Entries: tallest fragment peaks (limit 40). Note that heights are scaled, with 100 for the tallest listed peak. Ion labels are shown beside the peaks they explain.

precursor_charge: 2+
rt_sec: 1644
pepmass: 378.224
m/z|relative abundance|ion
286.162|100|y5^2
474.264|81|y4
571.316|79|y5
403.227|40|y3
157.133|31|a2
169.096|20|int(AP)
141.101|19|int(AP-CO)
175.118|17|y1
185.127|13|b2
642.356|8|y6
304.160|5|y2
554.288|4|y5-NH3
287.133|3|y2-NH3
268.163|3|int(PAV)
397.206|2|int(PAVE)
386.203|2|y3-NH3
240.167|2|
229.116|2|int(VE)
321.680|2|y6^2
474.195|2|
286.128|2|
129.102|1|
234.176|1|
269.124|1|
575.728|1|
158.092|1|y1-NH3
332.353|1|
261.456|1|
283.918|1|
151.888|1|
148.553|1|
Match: LAPAVER
How sure: 99%
Alternatives: none
Mods: none
Molecular formula: C33H58N10O10
Monoisotopic mass: 754.4337 Da
Share of listed intensity explained: 96%
Backbone bonds with an ion: 6 of 6
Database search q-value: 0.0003
Protein match: Thioredoxin (trxA, A0ABX6J7J3)
Residues: 37-43
Organism: Blautia producta
Residues whose order the peaks leave open: none

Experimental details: The sample was obtained from Blautia producta ATCC 27340 = DSM 2950. Proteolysis was carried out with trypsin. Frag. method: HCD.